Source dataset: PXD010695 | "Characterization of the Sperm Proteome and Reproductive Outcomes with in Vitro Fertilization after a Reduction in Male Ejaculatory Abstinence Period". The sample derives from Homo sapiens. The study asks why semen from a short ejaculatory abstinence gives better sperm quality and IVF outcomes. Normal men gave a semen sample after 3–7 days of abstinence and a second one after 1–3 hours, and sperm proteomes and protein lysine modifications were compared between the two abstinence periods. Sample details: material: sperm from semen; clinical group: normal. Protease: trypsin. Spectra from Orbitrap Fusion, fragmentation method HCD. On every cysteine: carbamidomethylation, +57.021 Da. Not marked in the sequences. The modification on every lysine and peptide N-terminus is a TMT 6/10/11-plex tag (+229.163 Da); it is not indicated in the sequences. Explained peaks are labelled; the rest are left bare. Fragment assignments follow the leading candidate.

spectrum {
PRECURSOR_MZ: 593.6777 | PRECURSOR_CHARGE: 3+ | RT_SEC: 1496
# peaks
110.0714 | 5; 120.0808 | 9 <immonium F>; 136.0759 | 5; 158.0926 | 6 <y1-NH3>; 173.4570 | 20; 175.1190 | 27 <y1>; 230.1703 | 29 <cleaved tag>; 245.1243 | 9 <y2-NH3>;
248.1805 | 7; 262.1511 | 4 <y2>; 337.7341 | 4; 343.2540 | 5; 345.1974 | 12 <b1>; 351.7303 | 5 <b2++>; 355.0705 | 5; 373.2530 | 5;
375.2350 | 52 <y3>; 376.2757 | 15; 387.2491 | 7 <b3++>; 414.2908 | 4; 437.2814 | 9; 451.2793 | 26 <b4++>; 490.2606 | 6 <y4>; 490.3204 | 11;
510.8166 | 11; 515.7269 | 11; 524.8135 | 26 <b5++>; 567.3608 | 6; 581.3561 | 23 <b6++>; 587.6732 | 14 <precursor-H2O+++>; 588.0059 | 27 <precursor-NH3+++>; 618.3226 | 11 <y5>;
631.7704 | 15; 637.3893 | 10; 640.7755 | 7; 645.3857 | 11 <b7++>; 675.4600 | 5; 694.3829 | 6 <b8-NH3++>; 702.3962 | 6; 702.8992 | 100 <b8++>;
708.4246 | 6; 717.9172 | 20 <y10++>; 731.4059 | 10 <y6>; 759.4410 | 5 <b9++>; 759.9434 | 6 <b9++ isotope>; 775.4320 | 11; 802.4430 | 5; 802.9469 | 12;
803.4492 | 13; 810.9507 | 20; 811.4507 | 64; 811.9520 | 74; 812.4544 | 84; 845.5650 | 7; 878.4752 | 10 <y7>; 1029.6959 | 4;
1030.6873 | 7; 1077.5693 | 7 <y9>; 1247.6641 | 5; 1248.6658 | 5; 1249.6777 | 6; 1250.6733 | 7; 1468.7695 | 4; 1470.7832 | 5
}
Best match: DKAQFLQDISR 0.99
Error: +1.1 ppm | Explained intensity: 48% | Taxon: Homo sapiens | Neutral mass: 1778.011 Da